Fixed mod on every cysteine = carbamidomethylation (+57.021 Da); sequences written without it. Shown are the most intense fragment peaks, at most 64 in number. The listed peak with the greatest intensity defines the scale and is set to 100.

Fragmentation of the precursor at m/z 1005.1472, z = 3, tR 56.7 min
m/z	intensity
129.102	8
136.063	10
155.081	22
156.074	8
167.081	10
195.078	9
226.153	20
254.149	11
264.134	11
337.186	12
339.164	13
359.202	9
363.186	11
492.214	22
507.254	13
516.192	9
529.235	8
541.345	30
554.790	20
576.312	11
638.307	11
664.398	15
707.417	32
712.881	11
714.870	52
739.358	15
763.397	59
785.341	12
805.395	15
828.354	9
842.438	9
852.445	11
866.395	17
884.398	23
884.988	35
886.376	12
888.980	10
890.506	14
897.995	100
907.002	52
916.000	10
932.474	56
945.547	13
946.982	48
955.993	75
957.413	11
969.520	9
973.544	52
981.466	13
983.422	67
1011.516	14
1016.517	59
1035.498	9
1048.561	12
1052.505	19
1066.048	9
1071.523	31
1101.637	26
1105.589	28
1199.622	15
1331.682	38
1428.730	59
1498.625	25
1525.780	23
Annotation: 363.19 [y3], 638.31 [y5], 739.36 [y6], 852.45 [y7], 1048.56 [y9], 1105.59 [y10], 1331.68 [y12], 1428.73 [y13], 714.87 [y13 2+], 1525.78 [y14], 763.40 [y14 2+], 155.08 [b2], 785.34 [b9], 884.40 [b10], 981.47 [b11], 1052.51 [b12], 129.10 [y1-H2O], 932.47 [y18-H3PO4 2+], 1016.52 [y20-H3PO4 2+], 1066.05 [y21-H3PO4 2+], 866.40 [b10-H2O], 254.15 [GPV internal]
Peptide: GPEGGSTAQVPAPTAS(+79.97)PPPEGPVLTFQSEK, probability 0.65; GPEGGSTAQVPAPT(+79.97)ASPPPEGPVLTFQSEK, probability 0.20
Source protein: Menin (MEN1, O00255)
Protein positions: 528-557
Taxon: Homo sapiens
Neutral mass: 3012.420 Da

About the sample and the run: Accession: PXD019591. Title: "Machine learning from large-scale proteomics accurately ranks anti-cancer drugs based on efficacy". Biological source: Homo sapiens. Conditions of this sample: material: cancer cell line. The enzyme used for digestion was trypsin. The instrument was Q Exactive Plus.